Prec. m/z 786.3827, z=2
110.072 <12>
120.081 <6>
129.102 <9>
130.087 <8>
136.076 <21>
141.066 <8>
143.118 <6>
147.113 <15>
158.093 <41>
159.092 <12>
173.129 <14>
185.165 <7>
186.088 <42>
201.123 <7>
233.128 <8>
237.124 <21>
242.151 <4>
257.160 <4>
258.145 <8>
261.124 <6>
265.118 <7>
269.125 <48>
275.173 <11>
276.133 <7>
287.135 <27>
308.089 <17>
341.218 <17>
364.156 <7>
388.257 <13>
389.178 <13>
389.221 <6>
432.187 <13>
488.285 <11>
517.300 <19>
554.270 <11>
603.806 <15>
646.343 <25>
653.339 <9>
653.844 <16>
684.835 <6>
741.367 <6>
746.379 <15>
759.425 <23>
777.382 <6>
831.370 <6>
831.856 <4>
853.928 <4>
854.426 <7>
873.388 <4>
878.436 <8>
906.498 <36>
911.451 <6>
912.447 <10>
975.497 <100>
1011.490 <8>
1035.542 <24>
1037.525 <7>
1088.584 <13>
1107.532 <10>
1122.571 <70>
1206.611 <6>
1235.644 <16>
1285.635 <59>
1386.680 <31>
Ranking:
1. NATYSEFLEELQK (confident, 99%)
Modified residues: none | Precursor error: -0.4 ppm | Share of listed intensity explained: 58% | Backbone bonds with an ion: 11 of 12 | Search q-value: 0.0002 | Observed mass: 1570.751 Da
Ion assignments:
  120.08 imm F
  129.10 y1-H2O
  130.09 y1-NH3
  136.08 imm Y
  147.11 y1
  158.09 a2
  186.09 b2
  237.12 int. TY-CO
  242.15 int. LQ
  257.16 y2-H2O
  258.15 y2-NH3
  265.12 int. TY
  269.13 b3-H2O
  275.17 y2
  287.14 b3
  388.26 y3
  432.19 b4-H2O
  517.30 y4
  646.34 y5
  684.84 y11-H2O(2+)
  759.43 y6
  777.38 precursor-H2O(2+)
  906.50 y7
  1035.54 y8
  1122.57 y9
  1285.64 y10
  1386.68 y11

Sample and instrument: The sample: organism: Ixodes scapularis; material: saliva. The digestion used trypsin. Measured on Q Exactive.